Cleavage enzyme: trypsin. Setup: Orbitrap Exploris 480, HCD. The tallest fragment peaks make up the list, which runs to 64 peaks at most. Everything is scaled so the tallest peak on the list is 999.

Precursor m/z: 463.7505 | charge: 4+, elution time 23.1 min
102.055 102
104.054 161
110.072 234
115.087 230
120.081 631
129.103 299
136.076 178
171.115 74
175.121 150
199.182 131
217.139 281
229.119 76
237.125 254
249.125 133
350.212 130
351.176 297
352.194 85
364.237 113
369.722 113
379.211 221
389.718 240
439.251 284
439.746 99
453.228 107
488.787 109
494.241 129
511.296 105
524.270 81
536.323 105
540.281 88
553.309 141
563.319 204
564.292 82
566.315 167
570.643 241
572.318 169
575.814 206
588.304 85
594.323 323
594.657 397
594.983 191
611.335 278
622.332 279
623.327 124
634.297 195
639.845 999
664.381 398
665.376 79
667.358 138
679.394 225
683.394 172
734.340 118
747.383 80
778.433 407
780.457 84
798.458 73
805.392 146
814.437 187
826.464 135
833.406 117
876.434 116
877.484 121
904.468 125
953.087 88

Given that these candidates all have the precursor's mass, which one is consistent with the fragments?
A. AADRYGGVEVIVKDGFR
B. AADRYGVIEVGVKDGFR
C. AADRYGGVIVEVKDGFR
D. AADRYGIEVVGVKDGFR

D: AADRYGIEVVGVKDGFR. Matched ions (b and y): 7 for A, 11 for B, 7 for C and 15 for D.

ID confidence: firm
Ion assignments: 102.055 immonium E; 115.087 a2; 120.081 immonium F; 136.076 immonium Y; 175.121 y1; 379.211 y3; 389.718 y7^2+; 439.251 y8^2+; 488.787 y9^2+; 494.241 y4; 553.309 y10^2+; 570.643 y15^3+; 594.323 y16^3+; 594.657 y16^3+ iso1; 622.332 y5; 634.297 b6; 747.383 b7; 778.433 y7; 876.434 b8; 877.484 y8